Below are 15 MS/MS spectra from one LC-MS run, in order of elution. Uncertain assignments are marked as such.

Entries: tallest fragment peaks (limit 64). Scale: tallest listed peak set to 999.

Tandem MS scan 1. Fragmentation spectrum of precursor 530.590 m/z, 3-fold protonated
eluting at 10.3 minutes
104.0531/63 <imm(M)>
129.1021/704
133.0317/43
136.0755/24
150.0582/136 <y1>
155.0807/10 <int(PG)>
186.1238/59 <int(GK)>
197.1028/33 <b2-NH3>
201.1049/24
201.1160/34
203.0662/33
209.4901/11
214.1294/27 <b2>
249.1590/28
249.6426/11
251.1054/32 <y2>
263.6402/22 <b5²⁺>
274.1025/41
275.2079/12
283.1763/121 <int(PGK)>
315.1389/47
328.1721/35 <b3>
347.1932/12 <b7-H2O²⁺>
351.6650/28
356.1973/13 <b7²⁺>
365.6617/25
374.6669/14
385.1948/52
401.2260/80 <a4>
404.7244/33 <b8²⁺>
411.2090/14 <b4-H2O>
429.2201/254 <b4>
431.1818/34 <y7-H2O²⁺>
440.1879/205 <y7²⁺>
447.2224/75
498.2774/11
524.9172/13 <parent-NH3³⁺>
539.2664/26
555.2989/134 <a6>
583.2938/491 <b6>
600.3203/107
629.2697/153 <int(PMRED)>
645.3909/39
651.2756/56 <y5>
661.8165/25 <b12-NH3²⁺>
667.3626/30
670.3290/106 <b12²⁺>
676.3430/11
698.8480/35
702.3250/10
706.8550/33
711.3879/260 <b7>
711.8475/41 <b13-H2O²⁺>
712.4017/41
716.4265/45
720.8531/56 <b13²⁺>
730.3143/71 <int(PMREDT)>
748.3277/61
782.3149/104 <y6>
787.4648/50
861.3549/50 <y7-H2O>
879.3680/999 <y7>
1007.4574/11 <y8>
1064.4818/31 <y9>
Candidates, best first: {"GRNTPGKPMREDTM": "99%"}
Modifications: none
Explained intensity: 69%
From protein: Dystrophin (DMD, P11532)
Residues whose order the peaks leave open: G1-R2, R10-D12

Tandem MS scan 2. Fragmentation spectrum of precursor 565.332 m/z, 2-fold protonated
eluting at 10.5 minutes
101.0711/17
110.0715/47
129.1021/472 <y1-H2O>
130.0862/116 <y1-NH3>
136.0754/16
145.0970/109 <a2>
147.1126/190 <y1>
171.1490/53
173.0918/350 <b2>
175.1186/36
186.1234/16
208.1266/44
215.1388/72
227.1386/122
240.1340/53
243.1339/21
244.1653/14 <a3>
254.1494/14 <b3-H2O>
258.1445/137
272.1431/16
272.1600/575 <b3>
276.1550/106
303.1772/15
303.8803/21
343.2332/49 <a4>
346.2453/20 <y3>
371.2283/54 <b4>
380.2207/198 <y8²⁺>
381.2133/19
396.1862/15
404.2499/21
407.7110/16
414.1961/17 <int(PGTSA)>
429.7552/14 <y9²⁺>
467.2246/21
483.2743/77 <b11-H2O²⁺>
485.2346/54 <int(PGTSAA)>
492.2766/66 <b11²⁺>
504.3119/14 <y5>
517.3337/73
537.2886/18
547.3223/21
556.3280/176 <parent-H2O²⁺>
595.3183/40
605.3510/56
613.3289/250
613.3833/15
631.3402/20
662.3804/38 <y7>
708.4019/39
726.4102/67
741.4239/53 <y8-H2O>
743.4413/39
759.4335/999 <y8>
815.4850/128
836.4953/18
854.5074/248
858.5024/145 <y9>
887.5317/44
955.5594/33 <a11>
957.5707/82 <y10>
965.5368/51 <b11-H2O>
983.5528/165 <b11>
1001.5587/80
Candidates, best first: {"TAVVPGTSAAKK": "99%"}
Modifications: none
Explained intensity: 67%
From protein: Armadillo repeat-containing X-linked protein 2 (ARMCX2, Q7L311)
Residues whose order the peaks leave open: T1-A2, G6-T7, S8-A9, A10-K11

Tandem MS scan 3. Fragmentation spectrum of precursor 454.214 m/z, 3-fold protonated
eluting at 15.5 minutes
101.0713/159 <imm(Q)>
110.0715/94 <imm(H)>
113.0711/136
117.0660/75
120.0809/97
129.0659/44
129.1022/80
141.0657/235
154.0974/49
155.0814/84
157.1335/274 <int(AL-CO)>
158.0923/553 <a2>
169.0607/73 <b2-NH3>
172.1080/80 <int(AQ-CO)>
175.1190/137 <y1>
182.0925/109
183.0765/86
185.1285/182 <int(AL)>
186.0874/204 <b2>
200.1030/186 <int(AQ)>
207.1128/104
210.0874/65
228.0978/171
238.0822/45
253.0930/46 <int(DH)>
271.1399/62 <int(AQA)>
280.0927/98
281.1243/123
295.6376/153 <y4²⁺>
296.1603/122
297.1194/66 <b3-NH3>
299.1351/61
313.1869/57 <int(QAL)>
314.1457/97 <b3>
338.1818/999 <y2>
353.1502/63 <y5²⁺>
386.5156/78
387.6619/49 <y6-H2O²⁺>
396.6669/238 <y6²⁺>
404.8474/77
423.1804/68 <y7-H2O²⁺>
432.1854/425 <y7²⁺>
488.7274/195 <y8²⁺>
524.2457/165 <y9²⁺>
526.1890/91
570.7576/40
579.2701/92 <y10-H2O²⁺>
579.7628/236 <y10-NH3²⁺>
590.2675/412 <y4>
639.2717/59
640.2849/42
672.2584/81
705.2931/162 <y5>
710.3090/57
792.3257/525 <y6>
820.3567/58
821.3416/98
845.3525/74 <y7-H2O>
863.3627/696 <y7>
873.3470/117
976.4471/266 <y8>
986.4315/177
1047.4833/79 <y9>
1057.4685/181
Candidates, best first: {"NAQALASDHDYR": "99%"}
Modifications: none
Explained intensity: 71%
From protein: Nebulin-related-anchoring protein (NRAP, Q86VF7)
Residues whose order the peaks leave open: N1-A2, H9-D10

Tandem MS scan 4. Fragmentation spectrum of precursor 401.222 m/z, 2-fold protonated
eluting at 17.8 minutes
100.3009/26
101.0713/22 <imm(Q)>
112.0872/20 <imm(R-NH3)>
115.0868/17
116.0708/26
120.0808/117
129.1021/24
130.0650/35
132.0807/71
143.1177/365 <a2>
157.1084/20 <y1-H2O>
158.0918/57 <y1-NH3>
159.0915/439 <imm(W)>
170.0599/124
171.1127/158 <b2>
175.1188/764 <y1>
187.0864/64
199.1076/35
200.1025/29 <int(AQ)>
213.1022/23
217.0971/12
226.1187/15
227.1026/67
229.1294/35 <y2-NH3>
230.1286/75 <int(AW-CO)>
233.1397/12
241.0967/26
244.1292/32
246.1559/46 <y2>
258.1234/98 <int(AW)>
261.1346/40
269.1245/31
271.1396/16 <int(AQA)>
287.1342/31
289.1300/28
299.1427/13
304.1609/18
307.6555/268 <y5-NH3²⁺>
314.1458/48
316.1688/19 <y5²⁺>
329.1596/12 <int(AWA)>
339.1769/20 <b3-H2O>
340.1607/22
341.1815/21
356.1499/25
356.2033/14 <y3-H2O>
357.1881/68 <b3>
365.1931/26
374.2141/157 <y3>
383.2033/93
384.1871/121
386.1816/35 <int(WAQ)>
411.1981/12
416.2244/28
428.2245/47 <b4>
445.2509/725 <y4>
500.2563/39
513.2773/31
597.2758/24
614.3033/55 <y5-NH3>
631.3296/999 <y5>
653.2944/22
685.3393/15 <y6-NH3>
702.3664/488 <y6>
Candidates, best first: {"VAWAQAR": "99%"}
Modifications: none
Explained intensity: 78%
From protein: Ribosomal protein uL3-like (RPL3L, Q92901)
Residues whose order the peaks leave open: none

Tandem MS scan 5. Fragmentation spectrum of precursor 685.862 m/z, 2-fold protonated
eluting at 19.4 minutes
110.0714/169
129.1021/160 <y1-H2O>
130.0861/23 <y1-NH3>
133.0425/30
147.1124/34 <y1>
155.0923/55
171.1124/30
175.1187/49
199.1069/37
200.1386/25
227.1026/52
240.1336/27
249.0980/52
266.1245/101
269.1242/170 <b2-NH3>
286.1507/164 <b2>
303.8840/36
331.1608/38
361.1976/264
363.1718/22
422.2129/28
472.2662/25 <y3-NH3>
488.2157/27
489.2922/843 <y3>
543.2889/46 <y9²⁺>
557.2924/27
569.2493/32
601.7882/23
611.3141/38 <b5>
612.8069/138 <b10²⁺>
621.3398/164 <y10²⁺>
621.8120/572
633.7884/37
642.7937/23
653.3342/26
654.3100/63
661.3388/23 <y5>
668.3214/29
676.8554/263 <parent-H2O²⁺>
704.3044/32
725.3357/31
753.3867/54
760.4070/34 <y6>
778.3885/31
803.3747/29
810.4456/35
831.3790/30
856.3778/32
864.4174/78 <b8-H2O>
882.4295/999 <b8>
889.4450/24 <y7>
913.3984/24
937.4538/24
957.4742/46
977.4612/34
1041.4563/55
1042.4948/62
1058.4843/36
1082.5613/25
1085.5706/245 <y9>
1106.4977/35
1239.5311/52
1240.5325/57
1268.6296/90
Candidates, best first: {"ERPVEVGDWRK": "99%"}
Modifications: none
Explained intensity: 56%
From protein: Troponin I, slow skeletal muscle (TNNI1, P19237)
Residues whose order the peaks leave open: P3-V4, G7-D8, W9-R10

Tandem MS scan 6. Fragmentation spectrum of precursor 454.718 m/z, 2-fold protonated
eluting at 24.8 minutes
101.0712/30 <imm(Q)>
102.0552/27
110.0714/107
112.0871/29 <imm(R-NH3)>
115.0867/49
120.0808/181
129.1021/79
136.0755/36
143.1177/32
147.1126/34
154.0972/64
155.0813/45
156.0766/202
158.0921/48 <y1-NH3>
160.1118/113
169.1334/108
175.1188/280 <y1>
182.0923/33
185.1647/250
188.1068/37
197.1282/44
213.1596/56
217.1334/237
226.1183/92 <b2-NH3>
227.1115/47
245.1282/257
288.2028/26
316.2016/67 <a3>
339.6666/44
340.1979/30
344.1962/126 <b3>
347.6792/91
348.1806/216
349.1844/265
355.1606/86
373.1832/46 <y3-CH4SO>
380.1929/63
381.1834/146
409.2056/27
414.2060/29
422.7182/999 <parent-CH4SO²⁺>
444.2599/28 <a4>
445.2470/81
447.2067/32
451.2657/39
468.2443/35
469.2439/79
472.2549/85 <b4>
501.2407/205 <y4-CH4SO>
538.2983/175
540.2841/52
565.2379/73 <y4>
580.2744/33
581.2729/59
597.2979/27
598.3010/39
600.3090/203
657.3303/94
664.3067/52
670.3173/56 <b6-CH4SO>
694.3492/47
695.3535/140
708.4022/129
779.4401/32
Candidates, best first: {"KNTQM(ox)DR": "65%", "FVPQDM(ox)R": "15%"}

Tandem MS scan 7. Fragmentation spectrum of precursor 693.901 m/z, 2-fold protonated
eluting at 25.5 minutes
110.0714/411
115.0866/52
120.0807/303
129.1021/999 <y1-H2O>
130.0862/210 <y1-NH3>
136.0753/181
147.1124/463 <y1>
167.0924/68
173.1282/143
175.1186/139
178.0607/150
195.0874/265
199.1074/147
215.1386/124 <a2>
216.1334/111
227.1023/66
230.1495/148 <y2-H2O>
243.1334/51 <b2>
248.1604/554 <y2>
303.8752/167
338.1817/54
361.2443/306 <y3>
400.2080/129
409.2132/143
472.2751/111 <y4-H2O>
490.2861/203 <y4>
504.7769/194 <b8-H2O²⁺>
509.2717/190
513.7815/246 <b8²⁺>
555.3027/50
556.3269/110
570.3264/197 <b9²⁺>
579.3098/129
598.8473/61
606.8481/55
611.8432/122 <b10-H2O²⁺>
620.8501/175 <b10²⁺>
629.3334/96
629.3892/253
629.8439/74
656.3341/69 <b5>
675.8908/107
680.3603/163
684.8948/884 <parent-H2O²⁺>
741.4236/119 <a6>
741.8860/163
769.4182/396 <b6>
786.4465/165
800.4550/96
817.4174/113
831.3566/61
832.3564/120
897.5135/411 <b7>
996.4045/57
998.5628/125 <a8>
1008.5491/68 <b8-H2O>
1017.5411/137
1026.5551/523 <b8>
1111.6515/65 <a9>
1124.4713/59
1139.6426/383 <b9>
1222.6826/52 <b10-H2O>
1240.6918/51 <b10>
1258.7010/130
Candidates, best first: {"ELREQLKELTK": "99%"}
Modifications: none
Explained intensity: 60%
From protein: 26S proteasome regulatory subunit 10B (PSMC6, P62333)
Residues whose order the peaks leave open: E1-L2, R3-Q5

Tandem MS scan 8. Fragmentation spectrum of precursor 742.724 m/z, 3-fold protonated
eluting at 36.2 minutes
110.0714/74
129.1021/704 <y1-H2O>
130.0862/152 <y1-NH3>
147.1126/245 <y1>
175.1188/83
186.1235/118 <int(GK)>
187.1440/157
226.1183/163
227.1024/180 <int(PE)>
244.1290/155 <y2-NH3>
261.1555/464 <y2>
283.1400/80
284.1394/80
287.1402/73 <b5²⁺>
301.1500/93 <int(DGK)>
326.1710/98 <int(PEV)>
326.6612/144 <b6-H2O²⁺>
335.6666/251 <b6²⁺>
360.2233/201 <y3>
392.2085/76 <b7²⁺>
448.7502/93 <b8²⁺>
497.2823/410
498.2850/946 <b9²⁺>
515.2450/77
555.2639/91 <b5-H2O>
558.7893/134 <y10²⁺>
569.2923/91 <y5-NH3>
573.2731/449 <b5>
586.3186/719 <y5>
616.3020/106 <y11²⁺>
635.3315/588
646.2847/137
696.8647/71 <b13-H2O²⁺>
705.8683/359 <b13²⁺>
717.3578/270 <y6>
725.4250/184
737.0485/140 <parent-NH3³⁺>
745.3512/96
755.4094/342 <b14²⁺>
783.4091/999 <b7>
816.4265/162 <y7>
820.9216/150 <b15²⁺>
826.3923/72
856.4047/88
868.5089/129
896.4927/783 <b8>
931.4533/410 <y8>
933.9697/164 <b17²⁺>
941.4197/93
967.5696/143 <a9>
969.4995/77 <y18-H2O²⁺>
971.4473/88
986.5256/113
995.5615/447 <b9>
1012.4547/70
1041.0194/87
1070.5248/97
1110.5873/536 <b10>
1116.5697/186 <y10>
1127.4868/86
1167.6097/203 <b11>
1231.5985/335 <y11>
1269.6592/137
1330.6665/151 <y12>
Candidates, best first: {"NRSNTPILVDGKDVMPEVNK": "99%"}
Modifications: none
Explained intensity: 78%
From protein: Glucose-6-phosphate isomerase (GPI, P06744)
Residues whose order the peaks leave open: N1-T5, P16-E17

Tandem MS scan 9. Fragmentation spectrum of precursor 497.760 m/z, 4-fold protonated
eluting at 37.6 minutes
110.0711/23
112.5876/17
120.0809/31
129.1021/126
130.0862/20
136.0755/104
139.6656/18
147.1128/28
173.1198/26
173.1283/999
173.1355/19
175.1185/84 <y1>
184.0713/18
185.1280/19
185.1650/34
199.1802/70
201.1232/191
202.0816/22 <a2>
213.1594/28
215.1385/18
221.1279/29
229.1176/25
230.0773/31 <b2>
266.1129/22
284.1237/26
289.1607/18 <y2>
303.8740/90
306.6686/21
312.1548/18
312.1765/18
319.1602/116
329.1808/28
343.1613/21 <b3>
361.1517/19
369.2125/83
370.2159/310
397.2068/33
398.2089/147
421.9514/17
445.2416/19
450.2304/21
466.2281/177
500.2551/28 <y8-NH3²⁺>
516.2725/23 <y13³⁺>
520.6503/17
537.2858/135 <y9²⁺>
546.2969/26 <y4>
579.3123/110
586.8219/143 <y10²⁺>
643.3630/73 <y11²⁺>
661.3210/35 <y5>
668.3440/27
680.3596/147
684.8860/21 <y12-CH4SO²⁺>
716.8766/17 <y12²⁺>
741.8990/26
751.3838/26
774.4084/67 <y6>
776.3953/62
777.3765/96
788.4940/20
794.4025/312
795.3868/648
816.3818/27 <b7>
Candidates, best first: {"NDIVNM(ox)LVGNKIDKENR": "90%"}
Modifications: oxidation on M6
Explained intensity: 15%
From protein: Ras-related protein Rab-18 (RAB18, Q9NP72)
Residues whose order the peaks leave open: N1-D2, G9-K11, K14-E15

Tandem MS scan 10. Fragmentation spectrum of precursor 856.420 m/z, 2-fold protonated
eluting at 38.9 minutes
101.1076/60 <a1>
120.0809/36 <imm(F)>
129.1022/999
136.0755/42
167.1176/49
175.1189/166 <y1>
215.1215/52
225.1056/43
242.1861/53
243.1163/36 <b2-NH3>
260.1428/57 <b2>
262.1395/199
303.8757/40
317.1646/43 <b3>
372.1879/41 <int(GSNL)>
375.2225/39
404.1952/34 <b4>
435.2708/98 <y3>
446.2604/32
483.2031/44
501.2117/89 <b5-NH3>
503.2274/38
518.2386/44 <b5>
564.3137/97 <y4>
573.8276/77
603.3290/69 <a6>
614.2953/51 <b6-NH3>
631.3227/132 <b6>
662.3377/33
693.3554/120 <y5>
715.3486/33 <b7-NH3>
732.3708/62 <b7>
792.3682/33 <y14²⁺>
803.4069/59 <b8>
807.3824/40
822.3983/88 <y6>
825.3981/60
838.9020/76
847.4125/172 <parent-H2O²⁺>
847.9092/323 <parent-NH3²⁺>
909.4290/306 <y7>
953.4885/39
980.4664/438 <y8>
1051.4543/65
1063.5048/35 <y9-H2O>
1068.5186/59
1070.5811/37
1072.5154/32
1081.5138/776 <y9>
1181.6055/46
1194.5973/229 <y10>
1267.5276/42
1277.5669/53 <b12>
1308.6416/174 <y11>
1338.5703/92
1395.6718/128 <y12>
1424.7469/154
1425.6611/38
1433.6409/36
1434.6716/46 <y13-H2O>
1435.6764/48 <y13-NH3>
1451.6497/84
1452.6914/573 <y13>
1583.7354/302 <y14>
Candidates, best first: {"KMGSNLTASEEEFLR": "99%"}
Modifications: none
Explained intensity: 66%
From protein: Beta-catenin-interacting protein 1 (CTNNBIP1, Q9NSA3)
Residues whose order the peaks leave open: F13-L14

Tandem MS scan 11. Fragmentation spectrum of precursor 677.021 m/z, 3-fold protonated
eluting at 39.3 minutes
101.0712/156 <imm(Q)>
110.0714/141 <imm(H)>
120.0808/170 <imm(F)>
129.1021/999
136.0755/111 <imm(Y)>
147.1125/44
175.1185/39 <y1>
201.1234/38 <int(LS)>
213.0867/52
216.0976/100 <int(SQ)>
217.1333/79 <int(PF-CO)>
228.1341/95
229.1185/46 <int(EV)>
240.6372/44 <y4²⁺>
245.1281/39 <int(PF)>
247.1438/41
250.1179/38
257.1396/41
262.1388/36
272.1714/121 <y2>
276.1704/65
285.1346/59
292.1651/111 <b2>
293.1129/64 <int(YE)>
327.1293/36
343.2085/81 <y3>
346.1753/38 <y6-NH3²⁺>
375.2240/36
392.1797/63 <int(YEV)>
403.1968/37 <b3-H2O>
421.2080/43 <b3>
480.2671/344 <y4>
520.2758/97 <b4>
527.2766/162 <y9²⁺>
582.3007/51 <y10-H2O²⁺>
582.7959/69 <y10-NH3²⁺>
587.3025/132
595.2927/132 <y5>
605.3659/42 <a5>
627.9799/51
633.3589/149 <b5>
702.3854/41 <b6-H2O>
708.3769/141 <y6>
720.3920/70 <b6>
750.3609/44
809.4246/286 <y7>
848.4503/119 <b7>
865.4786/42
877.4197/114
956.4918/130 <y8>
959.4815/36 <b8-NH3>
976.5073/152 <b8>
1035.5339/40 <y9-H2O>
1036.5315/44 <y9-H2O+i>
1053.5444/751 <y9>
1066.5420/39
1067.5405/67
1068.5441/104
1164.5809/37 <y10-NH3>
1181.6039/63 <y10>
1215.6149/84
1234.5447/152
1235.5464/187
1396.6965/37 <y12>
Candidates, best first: {"KYEVLSQQPFTLDHAPR": "99%"}
Modifications: none
Explained intensity: 64%
From protein: Titin (TTN, Q8WZ42)
Residues whose order the peaks leave open: K1-Y2

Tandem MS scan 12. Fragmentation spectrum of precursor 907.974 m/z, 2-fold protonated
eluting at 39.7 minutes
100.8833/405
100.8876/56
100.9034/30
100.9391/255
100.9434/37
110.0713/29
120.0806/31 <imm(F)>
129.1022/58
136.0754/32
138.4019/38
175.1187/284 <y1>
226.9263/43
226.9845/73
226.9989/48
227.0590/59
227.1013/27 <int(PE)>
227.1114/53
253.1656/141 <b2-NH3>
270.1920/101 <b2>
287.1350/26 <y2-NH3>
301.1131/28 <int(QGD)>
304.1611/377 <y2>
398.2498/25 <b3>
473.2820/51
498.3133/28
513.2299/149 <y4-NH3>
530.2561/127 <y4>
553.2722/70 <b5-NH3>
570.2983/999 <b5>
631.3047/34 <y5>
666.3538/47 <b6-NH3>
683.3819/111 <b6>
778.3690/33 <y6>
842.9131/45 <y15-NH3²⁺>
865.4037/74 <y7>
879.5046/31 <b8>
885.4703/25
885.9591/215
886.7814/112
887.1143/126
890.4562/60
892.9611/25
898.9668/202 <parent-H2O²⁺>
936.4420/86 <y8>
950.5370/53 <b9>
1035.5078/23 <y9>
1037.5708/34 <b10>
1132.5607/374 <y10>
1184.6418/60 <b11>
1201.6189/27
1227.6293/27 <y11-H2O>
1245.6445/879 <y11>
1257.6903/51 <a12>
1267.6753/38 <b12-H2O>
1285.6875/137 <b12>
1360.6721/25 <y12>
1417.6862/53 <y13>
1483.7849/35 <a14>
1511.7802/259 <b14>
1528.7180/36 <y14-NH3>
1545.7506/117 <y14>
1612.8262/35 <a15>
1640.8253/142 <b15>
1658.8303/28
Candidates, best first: {"LRQGDLPVASFTPEER": "99%"}
Modifications: none
Explained intensity: 74%
From protein: EPM2A-interacting protein 1 (EPM2AIP1, Q7L775)
Residues whose order the peaks leave open: L1-R2, P13-E14

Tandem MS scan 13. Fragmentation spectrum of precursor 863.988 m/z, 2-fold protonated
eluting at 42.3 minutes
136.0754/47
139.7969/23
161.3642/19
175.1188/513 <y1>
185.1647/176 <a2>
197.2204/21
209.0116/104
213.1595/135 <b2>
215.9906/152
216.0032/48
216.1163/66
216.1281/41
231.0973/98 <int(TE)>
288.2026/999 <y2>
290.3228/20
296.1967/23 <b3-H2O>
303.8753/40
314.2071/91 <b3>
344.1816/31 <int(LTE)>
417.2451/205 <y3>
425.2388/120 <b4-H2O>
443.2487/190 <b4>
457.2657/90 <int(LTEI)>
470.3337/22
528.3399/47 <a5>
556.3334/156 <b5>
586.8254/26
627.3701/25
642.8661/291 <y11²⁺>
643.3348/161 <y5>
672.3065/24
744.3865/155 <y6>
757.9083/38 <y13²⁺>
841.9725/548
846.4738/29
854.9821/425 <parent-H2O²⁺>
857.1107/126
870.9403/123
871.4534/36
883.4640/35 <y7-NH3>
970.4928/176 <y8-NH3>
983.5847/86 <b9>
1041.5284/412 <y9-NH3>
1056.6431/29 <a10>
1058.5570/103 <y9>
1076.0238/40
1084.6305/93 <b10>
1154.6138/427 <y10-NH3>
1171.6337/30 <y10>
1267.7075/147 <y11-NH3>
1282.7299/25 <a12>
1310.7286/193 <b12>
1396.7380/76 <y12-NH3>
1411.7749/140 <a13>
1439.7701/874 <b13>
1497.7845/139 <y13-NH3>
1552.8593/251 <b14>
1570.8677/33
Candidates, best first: {"VLTEIIASRTPEELR": "99%"}
Modifications: none
Explained intensity: 82%
From protein: Annexin A5 (ANXA5, P08758)
Residues whose order the peaks leave open: V1-L2, A7-R9, P11-E12

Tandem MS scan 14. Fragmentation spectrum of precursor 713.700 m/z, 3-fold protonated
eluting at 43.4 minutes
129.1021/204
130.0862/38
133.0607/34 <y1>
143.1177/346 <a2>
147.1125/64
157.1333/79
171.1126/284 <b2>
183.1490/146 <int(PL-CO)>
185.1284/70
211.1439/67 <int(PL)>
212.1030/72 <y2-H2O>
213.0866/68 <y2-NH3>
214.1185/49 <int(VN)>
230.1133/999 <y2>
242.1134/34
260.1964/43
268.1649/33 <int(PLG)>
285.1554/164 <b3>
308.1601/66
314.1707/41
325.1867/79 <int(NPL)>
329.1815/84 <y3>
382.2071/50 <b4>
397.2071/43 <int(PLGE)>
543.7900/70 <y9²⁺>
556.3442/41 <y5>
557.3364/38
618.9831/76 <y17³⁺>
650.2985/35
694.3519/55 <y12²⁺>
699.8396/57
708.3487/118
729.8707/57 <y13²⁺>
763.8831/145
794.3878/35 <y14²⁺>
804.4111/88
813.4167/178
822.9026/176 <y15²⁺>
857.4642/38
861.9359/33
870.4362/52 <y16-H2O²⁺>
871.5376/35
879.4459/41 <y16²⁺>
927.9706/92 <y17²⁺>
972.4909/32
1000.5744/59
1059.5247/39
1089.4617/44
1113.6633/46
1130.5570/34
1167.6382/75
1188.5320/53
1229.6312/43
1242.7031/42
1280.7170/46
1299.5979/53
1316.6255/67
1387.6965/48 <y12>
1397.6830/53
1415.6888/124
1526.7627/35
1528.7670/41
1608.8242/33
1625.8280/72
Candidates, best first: {"AVNPLGEASVDC(cam)RVDVKVPN": "99%"}
Modifications: carbamidomethylation on C12
Explained intensity: 58%
From protein: Myosin-binding protein H-like (MYBPHL, A2RUH7)
Residues whose order the peaks leave open: A1-V2, S9-D11, C12-D15, V16-K17
Further peaks fit a co-eluting peptide: ALELENDRLLLK, charge 2, m/z 713.92; its peaks: y1 147.1125 | b2 185.1284 | y2 260.1964 | b3 314.1707 | y7 871.5376 | y8 1000.5744 | y9 1113.6633 | b10 1167.6382 | y10 1242.7031 | b11 1280.7170

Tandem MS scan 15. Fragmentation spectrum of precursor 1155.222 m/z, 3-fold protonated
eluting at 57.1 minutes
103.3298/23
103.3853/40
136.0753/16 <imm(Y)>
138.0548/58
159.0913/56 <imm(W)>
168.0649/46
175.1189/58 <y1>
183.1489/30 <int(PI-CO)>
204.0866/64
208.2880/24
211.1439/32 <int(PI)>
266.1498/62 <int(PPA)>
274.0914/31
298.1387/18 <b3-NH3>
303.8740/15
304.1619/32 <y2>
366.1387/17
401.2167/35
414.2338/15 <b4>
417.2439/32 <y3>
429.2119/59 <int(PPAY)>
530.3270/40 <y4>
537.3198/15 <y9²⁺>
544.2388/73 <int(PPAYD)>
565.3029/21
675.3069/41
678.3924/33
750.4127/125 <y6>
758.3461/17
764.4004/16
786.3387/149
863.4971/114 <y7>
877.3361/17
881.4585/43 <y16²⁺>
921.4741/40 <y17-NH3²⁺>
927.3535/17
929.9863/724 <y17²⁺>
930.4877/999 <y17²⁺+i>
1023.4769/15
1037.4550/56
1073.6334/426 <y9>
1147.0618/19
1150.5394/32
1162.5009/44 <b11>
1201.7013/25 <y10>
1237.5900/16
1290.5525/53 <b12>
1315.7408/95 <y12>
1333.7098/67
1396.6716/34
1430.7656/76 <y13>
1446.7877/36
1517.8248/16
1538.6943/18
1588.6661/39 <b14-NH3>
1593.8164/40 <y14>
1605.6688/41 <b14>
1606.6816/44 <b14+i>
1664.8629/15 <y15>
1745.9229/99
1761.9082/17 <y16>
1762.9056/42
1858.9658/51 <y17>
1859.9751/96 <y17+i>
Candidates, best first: {"ISNVGEDSC(cam)TVQWEPPAYDGGQPILGYILER": "99%"}
Modifications: carbamidomethylation on C9
Explained intensity: 77%
From protein: Myosin-binding protein C, cardiac-type (MYBPC3, Q14896)
Residues whose order the peaks leave open: I1-V4, G5-V11, W13-E14, P23-I24, G26-Y27

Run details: Sample source (organism): Homo sapiens. Experimental condition: material: right atrium biopsy; clinical group: mitral valve regurgitation; fraction: 1. Digest: trypsin. How were the spectra acquired? On Q Exactive, using HCD.